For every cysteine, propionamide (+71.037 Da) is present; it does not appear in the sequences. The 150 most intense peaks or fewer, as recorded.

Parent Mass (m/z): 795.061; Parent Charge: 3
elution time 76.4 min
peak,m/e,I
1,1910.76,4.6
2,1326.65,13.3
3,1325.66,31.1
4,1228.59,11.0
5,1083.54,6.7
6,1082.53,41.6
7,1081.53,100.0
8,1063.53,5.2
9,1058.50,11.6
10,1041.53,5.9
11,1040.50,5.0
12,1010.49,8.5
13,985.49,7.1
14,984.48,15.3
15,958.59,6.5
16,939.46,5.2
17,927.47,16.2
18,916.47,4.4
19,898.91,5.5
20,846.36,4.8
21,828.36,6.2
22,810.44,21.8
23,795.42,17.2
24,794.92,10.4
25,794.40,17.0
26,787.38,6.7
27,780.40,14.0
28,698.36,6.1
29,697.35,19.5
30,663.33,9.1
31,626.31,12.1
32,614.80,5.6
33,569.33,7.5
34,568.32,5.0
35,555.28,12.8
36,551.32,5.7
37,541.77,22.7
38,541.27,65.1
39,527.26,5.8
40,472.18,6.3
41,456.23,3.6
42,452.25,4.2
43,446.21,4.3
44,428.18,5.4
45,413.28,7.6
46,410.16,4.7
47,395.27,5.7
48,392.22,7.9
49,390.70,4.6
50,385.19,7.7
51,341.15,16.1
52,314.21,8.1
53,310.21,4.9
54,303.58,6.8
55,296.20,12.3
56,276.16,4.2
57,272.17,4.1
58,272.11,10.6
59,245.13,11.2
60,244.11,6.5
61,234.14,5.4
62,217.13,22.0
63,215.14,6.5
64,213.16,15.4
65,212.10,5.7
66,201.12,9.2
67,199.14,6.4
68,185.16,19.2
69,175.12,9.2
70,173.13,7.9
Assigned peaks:
234.14: y2
392.22: y4
555.28: y5
626.31: y6
697.35: y7
810.44: y8
984.48: y9
1081.53: y10
541.27: y10^2
1228.59: y11
614.80: y11^2
1325.66: y12
663.33: y12^2
898.91: y17^2
213.16: b2
314.21: b3
413.28: b4
927.47: b10
1058.50: b11
1063.53: y10-H2O
296.20: b3-H2O
395.27: b4-H2O
569.33: b6-H2O
1040.50: b11-H2O
185.16: a2
173.13: int(VT-CO)
201.12: int(VT)
217.13: int(PF-CO)
244.11: int(PC-CO)
245.13: int(PF)
272.11: int(PC)
341.15: int(PAGD)
385.19: int(PCL)
456.23: int(PCLA)
472.18: int(PAGDM)
527.26: int(PCLAA)
541.77: y10^2 M+1
698.36: y7 M+1
1082.53: y10 M+1
1083.54: y10 M+2
Possible sequences:
1. IVTVSSPAGDMPFPCLAAYGTSK: very strong
Formula: C106H167N25O33S2 | Explained intensity: 74% | Species: Bos taurus | Neutral mass: 2382.161 Da

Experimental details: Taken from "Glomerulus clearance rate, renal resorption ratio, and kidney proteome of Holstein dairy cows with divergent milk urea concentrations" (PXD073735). The material is from Bos taurus. Recorded for this sample: strain: German Holstein; material: kidney cortex and medulla; medium: total mixed ration, 15% crude protein. The protease here was trypsin. Instrument: Q Exactive HF.